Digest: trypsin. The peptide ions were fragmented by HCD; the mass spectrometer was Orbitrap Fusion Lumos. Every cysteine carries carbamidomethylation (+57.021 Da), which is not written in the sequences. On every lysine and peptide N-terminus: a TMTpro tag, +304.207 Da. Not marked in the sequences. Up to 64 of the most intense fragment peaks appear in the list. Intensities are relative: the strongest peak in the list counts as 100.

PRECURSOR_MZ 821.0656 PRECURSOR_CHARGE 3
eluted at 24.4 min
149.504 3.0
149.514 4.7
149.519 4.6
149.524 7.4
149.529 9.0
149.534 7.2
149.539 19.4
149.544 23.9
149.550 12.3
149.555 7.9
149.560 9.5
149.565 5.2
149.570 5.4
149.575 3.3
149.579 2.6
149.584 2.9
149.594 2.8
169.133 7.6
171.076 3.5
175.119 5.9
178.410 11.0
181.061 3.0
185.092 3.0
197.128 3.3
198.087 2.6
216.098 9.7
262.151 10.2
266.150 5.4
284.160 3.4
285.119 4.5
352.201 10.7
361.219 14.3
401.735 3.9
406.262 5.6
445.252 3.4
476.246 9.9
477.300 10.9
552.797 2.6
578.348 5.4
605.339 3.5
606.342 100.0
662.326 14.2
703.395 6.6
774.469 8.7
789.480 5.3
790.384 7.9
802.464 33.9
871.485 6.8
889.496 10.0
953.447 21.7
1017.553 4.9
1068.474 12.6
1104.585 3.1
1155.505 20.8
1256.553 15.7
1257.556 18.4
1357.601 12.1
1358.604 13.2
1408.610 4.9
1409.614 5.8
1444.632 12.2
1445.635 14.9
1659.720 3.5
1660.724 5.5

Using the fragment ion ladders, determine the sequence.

Precursor (3+) at m/z 821.0656: neutral mass 2460.175 Da.

y series from the C-terminal end, starting value H2O + H+ (19.018):
y1 175.119: +156.101 = R
y2 262.151: +87.032 = S
y3 361.219: +99.068 = V
y4 476.246: +115.027 = D
y5 662.326: +186.080 = W
y6 790.384: +128.058 = Q
y7 953.447: +163.063 = Y
y8 1068.474: +115.027 = D
y9 1155.505: +87.031 = S
y10 1256.553: +101.048 = T
y11 1357.601: +101.048 = T
y12 1444.632: +87.031 = S
y14 1659.720: +215.088 = maybe N + T, or Q + S; order not shown
From the last y ion to the intact peptide (MH+): 801.46 = a stretch of undetermined residues

b series | from N-terminus | start H+ (1.007):
b1 406.262: +405.255 = T with the terminal +304.21
b2 477.300: +71.038 = A
b3 606.342: +129.042 = E
b4 703.395: +97.053 = P
b5 802.464: +99.069 = V
b6 889.496: +87.032 = S
b7 1017.553: +128.057 = Q
b8 1104.585: +87.032 = S

The matching sequence is TAEPVSQSTTSDYQWDVSR, which has a calculated mass of 2460.173 Da.

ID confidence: confident, 99%
Labelled peaks:
606.342,b3
802.464,b5
953.447,y7
1155.505,y9
1257.556,y10 M+1
1256.553,y10
1445.635,y12 M+1
361.219,y3
662.326,y5
1358.604,y11 M+1
1068.474,y8
1444.632,y12
1357.601,y11
477.300,b2
262.151,y2
889.496,b6
476.246,y4
216.098,internal-SQ
774.469,a5
790.384,y6
169.133,internal-PV-CO
871.485,b6-H2O
703.395,b4
175.119,y1
406.262,b1
1660.724,y14 M+1
266.150,internal-PVS-H2O
578.348,a3
1017.553,b7
1659.720,y14
284.160,internal-PVS
197.128,internal-PV
1104.585,b8
198.087,internal-SQ-H2O